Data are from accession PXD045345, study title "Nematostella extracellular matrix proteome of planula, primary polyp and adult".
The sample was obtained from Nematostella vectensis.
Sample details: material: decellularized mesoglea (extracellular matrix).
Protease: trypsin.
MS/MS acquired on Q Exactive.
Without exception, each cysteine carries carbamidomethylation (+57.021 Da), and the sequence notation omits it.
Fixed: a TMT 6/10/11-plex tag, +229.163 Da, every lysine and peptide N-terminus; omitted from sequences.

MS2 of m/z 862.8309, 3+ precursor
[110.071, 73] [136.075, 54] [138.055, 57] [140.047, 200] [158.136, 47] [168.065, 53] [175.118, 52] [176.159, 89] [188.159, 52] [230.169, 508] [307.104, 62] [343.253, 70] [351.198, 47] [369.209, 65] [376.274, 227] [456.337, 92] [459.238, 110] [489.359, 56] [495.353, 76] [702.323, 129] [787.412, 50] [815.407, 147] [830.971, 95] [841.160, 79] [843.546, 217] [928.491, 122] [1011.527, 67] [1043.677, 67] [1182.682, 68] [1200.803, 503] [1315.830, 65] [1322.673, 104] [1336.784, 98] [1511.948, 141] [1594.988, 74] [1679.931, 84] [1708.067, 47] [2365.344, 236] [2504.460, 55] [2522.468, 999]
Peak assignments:
m/z 376.274: y1 +K
m/z 489.359: y2 +I
m/z 843.546: y6
m/z 1200.803: y7 +K
m/z 1315.830: y8 +D
m/z 1511.948: y10 +PV
m/z 459.238: b2 +ND
m/z 702.323: b4 +NE
m/z 815.407: b5 +I
m/z 928.491: b6 +L
m/z 1594.988: y11-64
m/z 1708.067: y12-64
m/z 1011.527: b7-64
m/z 1322.673: b10-64
m/z 1679.931: b11-64
m/z 787.412: a5
m/z 230.169: cleaved tag
Best hit: NDNEILM(ox)PVDKPSGIIK
ID confidence: secure
Lower-ranked matches: none close
Elemental formula: C106[13C]12H199N24[15N]3O34S | Protein: Uricase (NEMVEDRAFT_v1g175574, A7SYI1) | Protein positions: 270-286 | Taxon: Nematostella vectensis | Observed mass: 2585.471 Da